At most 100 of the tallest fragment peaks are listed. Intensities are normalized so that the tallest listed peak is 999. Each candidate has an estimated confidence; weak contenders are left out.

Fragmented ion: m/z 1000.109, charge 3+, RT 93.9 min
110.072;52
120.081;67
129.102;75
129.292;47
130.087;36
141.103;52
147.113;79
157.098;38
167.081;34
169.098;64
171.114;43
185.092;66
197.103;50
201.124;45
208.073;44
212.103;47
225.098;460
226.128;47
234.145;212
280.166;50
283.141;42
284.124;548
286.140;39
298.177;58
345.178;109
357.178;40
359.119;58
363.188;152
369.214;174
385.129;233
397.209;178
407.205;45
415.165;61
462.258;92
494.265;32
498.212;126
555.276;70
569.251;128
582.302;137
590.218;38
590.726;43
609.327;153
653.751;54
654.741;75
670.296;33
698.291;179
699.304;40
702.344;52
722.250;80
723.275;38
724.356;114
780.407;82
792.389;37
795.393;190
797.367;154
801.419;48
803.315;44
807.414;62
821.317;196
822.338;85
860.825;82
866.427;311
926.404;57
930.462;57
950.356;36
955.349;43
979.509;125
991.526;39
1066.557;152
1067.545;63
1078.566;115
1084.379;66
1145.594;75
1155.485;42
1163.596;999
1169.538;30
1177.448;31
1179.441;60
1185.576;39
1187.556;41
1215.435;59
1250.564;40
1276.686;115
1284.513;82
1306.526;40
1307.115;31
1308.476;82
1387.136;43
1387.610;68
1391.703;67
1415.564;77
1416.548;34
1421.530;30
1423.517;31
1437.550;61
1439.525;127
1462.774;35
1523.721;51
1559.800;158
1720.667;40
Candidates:
1. SHC[Carbamidomethyl]IAEVENDEMPADLPSLAADFVESK + an aluminium ion in place of three protons (+23.958 Da) (site open) | 90%
Protein match: Albumin (ALB, P02768)
Residues: 311-337
Precursor neutral mass: 2997.305 Da
Peaks accounted for: y11 = 1163.60 | int. PAD = 284.12 | b2 = 225.10 | y8 = 866.43 | b3 = 385.13 | y2 = 234.15 | y7 = 795.39 | b6 = 698.29 | int. PADL = 397.21 | int. PSLA = 369.21 | y15 = 1559.80 | b7 = 797.37 | y5 = 609.33 | y10 = 1066.56 | y3 = 363.19 | y11²⁺ = 582.30 | b5 = 569.25 | b12 = 1439.53 | b4 = 498.21 | y9 = 979.51 | y12 = 1276.69 | y6 = 724.36 | y3-H2O = 345.18 | y4 = 462.26 | b11 = 1308.48 | y15²⁺ = 780.41 | y1 = 147.11 | y1-H2O = 129.10 | b11²⁺ = 654.74 | y11-H2O = 1145.59 | int. PSLAAD = 555.28 | y25²⁺ = 1387.61 | y13 = 1391.70 | imm. F = 120.08 | int. PS = 185.09 | int. PA = 169.10 | int. MPAD = 415.17 | b10 = 1179.44 | int. LPS = 298.18 | b8 = 926.40 | int. PA-CO = 141.10 | imm. H = 110.07 | int. LPS-H2O = 280.17 | a2 = 197.10 | int. SL = 201.12 | int. PS-CO = 157.10 | b10²⁺ = 590.22 | y1-NH3 = 130.09 | int. PS-H2O = 167.08 | a6 = 670.30 | int. PADLP = 494.27

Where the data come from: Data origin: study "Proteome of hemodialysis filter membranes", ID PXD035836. Taxon: Homo sapiens. Sample conditions: material: hemodialysis membrane eluate; clinical group: end stage renal disease; treatment: hemodialysis; extract: chaotropic buffer elution; time: day 5; method: Orbitrap Exploris 480 with FAIMS. The digestion used trypsin. Peptide fragmentation: HCD.